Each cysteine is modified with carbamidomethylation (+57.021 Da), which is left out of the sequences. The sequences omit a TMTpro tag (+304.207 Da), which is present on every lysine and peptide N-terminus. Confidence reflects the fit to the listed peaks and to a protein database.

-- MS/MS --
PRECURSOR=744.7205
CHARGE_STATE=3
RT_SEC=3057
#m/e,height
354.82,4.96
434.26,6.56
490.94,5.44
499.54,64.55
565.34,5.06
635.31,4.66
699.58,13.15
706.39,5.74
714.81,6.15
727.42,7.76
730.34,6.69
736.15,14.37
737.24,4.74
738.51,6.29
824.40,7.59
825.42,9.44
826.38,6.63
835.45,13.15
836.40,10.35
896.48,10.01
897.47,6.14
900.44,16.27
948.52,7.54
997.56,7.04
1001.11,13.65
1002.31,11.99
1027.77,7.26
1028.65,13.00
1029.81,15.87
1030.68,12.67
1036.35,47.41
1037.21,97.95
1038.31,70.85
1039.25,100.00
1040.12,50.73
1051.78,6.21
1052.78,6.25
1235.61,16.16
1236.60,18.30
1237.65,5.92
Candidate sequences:
  ESNAELTADCETKR	99%
Modified residues: only the fixed ones
Molecular formula: C79[13C]14H156N22[15N]4O34S
Precursor mass error: +2.1 ppm
Matched intensity: 24%
Bonds covered: 8 of 13
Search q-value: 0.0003
Measured neutral mass: 2231.140 Da
Matched peaks: 354.82 [y3++], 997.56 [y5], 499.54 [y5++], 699.58 [y9++], 900.44 [y13++], 434.26 [b1], 635.31 [b3], 706.39 [b4], 835.45 [b5], 948.52 [b6], 1235.61 [b9], 1029.81 [b13++]

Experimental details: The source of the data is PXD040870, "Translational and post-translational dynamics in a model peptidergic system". Taxon: Rattus norvegicus. Sample details: strain: Sprague Dawley; material: supraoptic nucleus (neuronal cell bodies); group: treatments mixed within TMT plex: control and 48 h water deprivation; fraction: 13. Protease: trypsin. Instrument: Orbitrap Fusion Lumos; fragmentation: CID. Fragments were measured at unit resolution, so match them within 0.5 m/z.